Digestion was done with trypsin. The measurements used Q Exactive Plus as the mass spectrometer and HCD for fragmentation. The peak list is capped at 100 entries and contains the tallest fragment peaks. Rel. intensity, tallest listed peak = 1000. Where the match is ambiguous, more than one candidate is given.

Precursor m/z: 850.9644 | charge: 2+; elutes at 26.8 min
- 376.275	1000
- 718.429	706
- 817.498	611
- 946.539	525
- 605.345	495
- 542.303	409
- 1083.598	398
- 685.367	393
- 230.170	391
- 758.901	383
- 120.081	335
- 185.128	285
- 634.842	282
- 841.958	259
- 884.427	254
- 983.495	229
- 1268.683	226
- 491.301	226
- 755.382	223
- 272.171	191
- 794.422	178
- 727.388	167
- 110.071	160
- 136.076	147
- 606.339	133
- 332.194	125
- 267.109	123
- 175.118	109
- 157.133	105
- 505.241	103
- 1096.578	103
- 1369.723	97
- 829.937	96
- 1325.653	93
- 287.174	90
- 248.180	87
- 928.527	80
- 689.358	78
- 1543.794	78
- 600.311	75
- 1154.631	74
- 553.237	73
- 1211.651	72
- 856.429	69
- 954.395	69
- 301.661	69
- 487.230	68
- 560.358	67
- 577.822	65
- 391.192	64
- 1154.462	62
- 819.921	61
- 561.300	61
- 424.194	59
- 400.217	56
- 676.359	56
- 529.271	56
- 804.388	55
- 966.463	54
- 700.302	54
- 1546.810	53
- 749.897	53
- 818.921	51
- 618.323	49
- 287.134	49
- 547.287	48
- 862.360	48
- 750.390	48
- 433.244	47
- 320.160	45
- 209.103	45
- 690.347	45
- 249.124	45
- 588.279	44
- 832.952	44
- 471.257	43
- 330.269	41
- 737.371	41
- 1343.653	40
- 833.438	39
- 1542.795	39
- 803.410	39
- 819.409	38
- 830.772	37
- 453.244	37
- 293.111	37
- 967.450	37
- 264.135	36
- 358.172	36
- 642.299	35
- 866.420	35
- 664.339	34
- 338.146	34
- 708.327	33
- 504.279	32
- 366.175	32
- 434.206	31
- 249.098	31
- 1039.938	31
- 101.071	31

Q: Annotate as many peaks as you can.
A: 376.28 (y1 +K[+229.1629]); 491.30 (y2 +D); 605.35 (y3 +N); 718.43 (y4 +L); 817.50 (y5 +V); 946.54 (y6 +E); 1083.60 (y7 +H); 542.30 (y7(2+)); 1154.63 (y8 +A); 577.82 (y8(2+)); 1211.65 (y9 +G); 1268.68 (y10 +G); 634.84 (y10(2+)); 1369.72 (y11 +T); 685.37 (y11(2+)); 758.90 (y12(2+) +F); 794.42 (y13(2+) +A); 185.13 (b2 +IA); 332.19 (b3 +F); 433.24 (b4 +T); 547.29 (b6 +GG); 618.32 (b7 +A); 755.38 (b8 +H); 884.43 (b9 +E); 983.50 (b10 +V); 1096.58 (b11 +L); 1325.65 (b13 +ND); 928.53 (y6-H2O); 676.36 (y11-H2O(2+)); 749.90 (y12-H2O(2+)); 750.39 (y12-NH3(2+)); 529.27 (b6-H2O); 600.31 (b7-H2O); 737.37 (b8-H2O); 866.42 (b9-H2O); 157.13 (a2); 727.39 (a8); 856.43 (a9); 841.96 (precursor-H2O(2+)); 209.10 (int. AH); 249.10 (int. HE-H2O); 249.12 (int. FT); 267.11 (int. HE); 287.13 (int. TGGA); 320.16 (int. AFT); 338.15 (int. AHE); 366.18 (int. HEV); 110.07 (Imm-H); 120.08 (Imm-F); 230.17 (cleaved tag)

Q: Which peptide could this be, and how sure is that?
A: IAFTGGAHEVLNDK[+229.1629], 0.99

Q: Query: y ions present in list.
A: y1, y2, y3, y4, y5, y6, y7, y8, y9, y10, y11, y12 and y13.

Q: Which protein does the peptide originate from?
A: Large ribosomal subunit protein uL10 (rplJ, A0ABX6NLF8), residues 60 to 73.

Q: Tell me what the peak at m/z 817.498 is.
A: The signal at m/z 817.498 corresponds to y5, namely the last 5 residues (VLNDK), charge 1+.

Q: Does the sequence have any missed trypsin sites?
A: No site was missed.